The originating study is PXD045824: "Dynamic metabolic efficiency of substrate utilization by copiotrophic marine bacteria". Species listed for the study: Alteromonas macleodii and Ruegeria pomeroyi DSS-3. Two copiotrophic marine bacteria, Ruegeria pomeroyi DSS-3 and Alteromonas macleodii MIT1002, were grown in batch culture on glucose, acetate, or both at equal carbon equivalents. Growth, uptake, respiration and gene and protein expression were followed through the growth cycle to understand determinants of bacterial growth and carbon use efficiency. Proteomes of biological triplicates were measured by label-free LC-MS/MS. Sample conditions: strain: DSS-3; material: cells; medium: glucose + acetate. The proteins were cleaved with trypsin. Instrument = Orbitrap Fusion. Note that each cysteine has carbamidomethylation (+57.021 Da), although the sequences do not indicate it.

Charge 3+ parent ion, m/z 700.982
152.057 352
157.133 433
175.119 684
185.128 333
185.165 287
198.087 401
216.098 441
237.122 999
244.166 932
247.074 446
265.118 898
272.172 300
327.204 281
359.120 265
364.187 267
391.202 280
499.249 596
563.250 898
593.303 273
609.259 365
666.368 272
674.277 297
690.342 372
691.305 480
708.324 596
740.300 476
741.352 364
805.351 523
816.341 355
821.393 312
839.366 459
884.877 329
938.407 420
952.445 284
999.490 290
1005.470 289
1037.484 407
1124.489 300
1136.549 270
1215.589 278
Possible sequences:
#1 MDENIHVLGDATNQGDM[Oxidation]PK (0.99)
Molecular formula: C85H137N25O33S2
Calculated mass: 2099.9252 Da
Bonds covered: 10 of 18
Species: Ruegeria pomeroyi
Neutral mass: 2099.924 Da
Stretches of unproven order: M1-D2, E3-H6, G9-D10, A11-T12, G15-D16, P18-K19
Ion assignments: 244.17: y2 | 563.25: y5 | 499.25: y5-CH4SO | 805.35: y7 | 691.31: y6 | 740.30: b6 | 839.37: b7 | 247.07: b2 | 741.35: y7-CH4SO | 1124.49: b10 | 674.28: y6-NH3 | 952.45: b8 | 327.20: y3-CH4SO | 391.20: y3 | 359.12: int DEN